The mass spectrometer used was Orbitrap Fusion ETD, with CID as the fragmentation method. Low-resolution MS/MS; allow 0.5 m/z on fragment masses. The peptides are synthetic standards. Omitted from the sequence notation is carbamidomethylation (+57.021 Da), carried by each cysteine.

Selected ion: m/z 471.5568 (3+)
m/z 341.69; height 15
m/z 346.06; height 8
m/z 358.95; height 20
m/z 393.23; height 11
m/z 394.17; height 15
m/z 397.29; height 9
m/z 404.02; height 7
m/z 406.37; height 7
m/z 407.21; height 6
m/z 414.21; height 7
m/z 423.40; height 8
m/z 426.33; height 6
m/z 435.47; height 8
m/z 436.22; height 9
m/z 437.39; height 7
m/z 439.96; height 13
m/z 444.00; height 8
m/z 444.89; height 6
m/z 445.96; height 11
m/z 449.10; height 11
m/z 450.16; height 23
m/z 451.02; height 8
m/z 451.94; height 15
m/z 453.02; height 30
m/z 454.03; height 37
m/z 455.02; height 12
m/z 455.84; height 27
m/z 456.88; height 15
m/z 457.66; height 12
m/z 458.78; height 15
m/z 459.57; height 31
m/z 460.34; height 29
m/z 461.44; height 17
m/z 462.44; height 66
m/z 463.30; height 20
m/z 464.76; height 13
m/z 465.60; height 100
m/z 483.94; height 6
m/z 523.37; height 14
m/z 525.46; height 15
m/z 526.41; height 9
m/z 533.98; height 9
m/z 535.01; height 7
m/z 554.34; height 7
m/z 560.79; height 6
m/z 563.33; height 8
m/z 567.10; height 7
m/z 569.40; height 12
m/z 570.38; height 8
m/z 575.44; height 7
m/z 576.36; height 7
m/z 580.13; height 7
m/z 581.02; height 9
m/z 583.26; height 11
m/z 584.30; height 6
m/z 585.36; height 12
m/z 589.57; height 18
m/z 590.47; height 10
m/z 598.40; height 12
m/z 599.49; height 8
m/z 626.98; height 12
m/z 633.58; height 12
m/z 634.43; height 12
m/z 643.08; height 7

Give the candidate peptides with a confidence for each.
CGQQQEVHVAEK (99%)

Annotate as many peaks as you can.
{"341.69": "y6^2", "346.06": "b3", "465.60": "precursor-H2O^3", "533.98": "b9^2", "569.40": "b10^2", "583.26": "y5", "598.40": "y10^2", "626.98": "y11^2"}

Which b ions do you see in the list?
b3, b9 and b10.

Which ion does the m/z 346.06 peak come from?
The ion at m/z 346.06 is b3, corresponding to the first 3 residues (CGQ), charge 1+.

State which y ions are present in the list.
y5, y6, y10 and y11.

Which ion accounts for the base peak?
The ion observed at m/z 465.60 is precursor-H2O^3. It represents the whole peptide after loss of water.